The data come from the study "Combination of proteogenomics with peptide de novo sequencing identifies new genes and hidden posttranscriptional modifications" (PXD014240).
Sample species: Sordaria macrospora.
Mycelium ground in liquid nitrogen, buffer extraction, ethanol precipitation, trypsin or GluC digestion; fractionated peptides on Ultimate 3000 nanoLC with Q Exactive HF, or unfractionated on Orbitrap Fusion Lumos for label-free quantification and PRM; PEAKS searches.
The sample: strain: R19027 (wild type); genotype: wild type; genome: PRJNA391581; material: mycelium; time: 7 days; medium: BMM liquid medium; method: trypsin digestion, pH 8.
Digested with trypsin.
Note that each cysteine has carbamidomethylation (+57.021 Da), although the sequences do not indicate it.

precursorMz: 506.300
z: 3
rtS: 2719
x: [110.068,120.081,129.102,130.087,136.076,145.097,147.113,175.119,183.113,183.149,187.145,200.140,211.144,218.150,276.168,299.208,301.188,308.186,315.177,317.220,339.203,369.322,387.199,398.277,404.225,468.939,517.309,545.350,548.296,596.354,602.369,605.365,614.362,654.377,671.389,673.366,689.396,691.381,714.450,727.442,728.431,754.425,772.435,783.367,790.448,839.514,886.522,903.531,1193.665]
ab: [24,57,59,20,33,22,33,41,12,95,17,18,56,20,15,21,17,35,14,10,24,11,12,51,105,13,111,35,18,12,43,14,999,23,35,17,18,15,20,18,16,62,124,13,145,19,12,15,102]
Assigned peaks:
- imm F, 120.081
- y1, 175.119
- b2-NH3, 183.113
- int(IP-CO), 183.149
- b2, 200.140
- int(IP), 211.144
- y2, 276.168
- b3, 299.208
- int(PLQ), 339.203
- y3-NH3, 387.199
- b4, 398.277
- y3, 404.225
- y4, 517.309
- b5, 545.350
- y5-H2O, 596.354
- b6, 602.369
- y5, 614.362
- b7-H2O, 671.389
- b7, 689.396
- y6, 727.442
- b8-H2O, 772.435
- b8, 790.448
- b9, 903.531
Likeliest peptide: KAVVFGSTIPLQTR [secure]
Modified residues: none
Intensity explained: 76%
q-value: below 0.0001
Protein's organism: Sordaria macrospora
Neutral mass: 1515.878 Da